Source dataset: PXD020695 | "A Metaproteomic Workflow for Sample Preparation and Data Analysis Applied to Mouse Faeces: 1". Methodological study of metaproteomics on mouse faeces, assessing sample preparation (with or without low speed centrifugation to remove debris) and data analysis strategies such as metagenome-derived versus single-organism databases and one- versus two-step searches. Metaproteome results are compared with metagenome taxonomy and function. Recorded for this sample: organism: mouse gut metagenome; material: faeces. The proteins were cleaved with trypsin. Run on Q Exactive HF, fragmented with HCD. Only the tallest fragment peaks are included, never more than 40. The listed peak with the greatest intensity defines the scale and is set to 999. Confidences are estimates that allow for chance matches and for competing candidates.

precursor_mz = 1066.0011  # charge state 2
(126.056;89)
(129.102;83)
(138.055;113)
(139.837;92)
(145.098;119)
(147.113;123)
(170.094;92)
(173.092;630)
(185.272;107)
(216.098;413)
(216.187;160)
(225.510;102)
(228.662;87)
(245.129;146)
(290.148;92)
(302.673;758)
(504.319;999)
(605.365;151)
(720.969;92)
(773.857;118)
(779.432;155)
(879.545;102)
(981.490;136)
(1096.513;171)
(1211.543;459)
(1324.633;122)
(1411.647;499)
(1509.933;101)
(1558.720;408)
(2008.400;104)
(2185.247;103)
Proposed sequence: TASQGQFSIDDSDSSTPFIK
Estimated probability: 0.99
Next best: none found
Mods: none
Chemical formula: C91H139N23O36
Bond coverage: 11 of 19
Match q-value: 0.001
Residues the ladder does not order: T1-A2, S3-Q6, S12-D13, P17-I19
Peak annotations: y1 = 147.113, y4 = 504.319, y5 = 605.365, y7 = 779.432, y9 = 981.490, y10 = 1096.513, y11 = 1211.543, y12 = 1324.633, y13 = 1411.647, y14 = 1558.720, b2 = 173.092, y1-H2O = 129.102, a2 = 145.098, int(SQ) = 216.098, int(PF) = 245.129